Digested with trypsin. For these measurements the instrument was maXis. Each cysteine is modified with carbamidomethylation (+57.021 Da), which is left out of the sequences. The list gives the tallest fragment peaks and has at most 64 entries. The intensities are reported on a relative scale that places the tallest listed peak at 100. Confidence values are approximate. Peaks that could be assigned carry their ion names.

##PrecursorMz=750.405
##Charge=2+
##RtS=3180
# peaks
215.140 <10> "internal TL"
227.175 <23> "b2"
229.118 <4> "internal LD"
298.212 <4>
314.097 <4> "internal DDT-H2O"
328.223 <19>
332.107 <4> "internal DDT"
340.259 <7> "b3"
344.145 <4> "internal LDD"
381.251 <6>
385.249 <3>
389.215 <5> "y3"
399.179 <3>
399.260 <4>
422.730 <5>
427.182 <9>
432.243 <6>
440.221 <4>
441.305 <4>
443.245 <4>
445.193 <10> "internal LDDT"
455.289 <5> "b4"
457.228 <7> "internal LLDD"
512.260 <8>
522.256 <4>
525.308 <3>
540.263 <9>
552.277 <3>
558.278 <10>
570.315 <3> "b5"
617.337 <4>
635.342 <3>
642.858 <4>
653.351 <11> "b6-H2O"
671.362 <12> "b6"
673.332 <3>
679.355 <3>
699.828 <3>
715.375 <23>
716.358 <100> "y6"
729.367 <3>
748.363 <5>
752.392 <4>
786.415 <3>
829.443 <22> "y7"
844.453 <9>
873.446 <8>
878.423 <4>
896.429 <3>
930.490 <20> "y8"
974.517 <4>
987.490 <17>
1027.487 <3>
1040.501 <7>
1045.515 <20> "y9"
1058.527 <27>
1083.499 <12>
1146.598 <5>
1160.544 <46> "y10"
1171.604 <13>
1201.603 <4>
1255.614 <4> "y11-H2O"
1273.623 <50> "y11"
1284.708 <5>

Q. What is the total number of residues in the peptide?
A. 13 residues in total.

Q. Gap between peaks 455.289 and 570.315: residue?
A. With a residue mass of 115.027, aspartate (D) matches the gap of 115.026.

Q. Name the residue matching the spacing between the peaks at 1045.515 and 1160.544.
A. Difference 115.029, in line with aspartate (D) (residue mass 115.027).

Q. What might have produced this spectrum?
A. ILLDDTLPTEVDR (highly likely, 90%)

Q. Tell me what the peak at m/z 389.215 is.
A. m/z 389.215 is assigned as y3, that is, the last 3 residues (VDR), charge 1+.